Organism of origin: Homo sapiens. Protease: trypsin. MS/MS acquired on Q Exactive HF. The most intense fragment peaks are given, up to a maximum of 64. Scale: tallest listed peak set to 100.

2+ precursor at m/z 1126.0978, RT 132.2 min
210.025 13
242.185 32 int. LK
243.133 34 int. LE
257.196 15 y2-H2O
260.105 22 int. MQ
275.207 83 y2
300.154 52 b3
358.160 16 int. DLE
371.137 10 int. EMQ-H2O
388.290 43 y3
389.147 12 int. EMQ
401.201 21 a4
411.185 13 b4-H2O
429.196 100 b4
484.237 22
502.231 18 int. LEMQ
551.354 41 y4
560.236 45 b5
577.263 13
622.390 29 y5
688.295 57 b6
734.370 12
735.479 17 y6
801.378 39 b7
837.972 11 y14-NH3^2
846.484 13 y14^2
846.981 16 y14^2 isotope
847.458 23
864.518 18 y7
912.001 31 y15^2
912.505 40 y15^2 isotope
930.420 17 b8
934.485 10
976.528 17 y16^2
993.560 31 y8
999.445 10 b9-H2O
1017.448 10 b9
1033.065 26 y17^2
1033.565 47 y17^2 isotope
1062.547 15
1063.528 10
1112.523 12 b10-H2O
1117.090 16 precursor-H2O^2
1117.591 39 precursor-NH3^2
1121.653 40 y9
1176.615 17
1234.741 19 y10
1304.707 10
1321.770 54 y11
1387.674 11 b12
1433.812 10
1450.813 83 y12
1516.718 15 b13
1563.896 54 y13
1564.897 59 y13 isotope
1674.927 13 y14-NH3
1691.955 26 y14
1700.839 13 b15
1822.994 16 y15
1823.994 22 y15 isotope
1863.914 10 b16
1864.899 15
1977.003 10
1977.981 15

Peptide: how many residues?
Number of residues: 19.

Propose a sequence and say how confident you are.
ADLEMQIESLKEELAYLKK
Estimated confidence: 99%

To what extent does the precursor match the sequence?
Calculated m/z: 1126.0981; error: -0.3 ppm.

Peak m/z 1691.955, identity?
The signal at m/z 1691.955 is annotated y14: the last 14 residues (QIESLKEELAYLKK), charge 1+.